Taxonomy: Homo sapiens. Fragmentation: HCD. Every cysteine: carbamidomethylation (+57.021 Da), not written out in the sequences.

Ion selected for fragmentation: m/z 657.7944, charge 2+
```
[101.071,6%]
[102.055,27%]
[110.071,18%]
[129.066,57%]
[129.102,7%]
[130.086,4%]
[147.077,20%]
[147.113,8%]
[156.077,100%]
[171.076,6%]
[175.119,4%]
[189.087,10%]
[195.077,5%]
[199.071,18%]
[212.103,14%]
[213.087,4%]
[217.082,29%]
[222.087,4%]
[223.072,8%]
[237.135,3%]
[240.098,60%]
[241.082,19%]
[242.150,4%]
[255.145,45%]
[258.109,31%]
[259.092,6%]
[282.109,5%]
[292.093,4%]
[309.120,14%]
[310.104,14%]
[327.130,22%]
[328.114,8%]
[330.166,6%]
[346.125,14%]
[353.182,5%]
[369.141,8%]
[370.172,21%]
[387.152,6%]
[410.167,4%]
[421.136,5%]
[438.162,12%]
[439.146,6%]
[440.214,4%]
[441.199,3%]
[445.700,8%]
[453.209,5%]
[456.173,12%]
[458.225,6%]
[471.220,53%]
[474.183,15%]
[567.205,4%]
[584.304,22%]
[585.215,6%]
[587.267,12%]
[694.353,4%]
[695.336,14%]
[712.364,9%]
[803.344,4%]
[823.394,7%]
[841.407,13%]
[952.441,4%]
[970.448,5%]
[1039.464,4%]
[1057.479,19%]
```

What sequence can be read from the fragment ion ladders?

With m/z 657.7944 and charge 2+, the precursor has a neutral mass of 1313.574 Da.

The y series is read from the C-terminus and starts from water plus a proton (19.018):
y1 156.077: +137.059 = H
y2 255.145: +99.068 = V
y3 370.172: +115.027 = D
y4 471.220: +101.048 = T
y5 584.304: +113.084 = L/I
y6 712.364: +128.060 = Q
y7 841.407: +129.043 = E
y8 970.448: +129.041 = E
y9 1057.479: +87.031 = S
Last y ion to MH+: 257.10 = a gap that could be A + W, or C(+57.02) + P, or E + Q

b series, N-terminal end first, starting from the mass of a proton (1.007):
b2 258.109: +257.102 = a gap that could be A + W, or C(+57.02) + P, or E + Q
b4 474.183: +216.074 = a gap that could be D + T, or E + S

So far the sequence reads <257.102>SEEQLTDVH, with masses in place of the unread parts. I and L are not distinguished.

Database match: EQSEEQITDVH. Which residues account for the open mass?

EQ weighs 257.101, for the gap of 257.102.
Calculated mass 1313.574 Da; observed 1313.574 Da.

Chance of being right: 0.99
Labelled peaks: 156.077 y1, 240.098 b2-H2O, 471.220 y4, 255.145 y2, 258.109 b2, 217.082 internal-SE, 102.055 a1, 584.304 y5, 327.130 b3-H2O, 370.172 y3, 1057.479 y9, 241.082 b2-NH3, 110.071 H immonium, 199.071 internal-SE-H2O, 474.183 b4, 695.336 y6-NH3, 346.125 internal-SEE, 841.407 y7, 456.173 b4-H2O, 189.087 internal-SE-CO, 712.364 y6, 328.114 b3-NH3, 369.141 internal-EEQ-H2O, 823.394 y7-H2O, 330.166 internal-ITD, 585.215 b5-H2O, 259.092 internal-EE, 101.071 Q immonium, 458.225 internal-QITD, 387.152 internal-EEQ, 453.209 y4-H2O, 970.448 y8, 1039.464 y9-H2O, 694.353 y6-H2O, 952.441 y8-H2O, 242.150 internal-QI, 237.135 y2-H2O